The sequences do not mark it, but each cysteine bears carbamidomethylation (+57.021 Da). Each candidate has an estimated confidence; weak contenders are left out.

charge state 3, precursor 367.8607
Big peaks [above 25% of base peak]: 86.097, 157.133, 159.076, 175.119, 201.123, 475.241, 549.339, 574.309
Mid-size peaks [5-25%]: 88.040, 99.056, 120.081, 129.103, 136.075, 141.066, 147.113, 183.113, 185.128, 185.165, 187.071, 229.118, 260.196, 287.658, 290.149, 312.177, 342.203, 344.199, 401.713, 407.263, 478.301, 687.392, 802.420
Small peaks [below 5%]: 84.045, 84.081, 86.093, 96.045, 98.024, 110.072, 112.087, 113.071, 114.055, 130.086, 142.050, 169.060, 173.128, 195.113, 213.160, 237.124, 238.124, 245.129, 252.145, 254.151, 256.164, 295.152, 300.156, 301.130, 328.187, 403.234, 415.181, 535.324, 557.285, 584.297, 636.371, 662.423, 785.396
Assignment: DALDIVYHR
Confidence: very strong, 99%
Alternatives: -
Theoretical neutral mass: 1100.5615 Da; Error: -1.1 ppm; Intensity explained: 77%; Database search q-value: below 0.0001; Organism: Mus musculus; Order taken from the database: D1-A2
Peak identities:
86.10,immonium L/I
88.04,a1
110.07,immonium H
112.09,immonium R-NH3
136.08,immonium Y
157.13,int(AL-CO)
159.08,a2
169.06,b2-H2O
175.12,y1
185.13,int(AL)
185.17,int(IV-CO)
187.07,b2
201.12,int(LD-CO)
213.16,int(IV)
229.12,int(LD)
238.12,y3++
287.66,y4++
295.15,y2-NH3
300.16,b3
301.13,int(YH)
312.18,y2
328.19,int(DIV)
342.20,int(LDI)
344.20,y5++
401.71,y6++
415.18,b4
475.24,y3
557.29,y4-NH3
574.31,y4
687.39,y5
785.40,y6-NH3
802.42,y6

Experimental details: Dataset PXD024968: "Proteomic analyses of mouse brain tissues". The sample originates from Mus musculus. Proteins were subjected to digestion with trypsin. MS2 spectra: HCD, acquired on Q Exactive HF.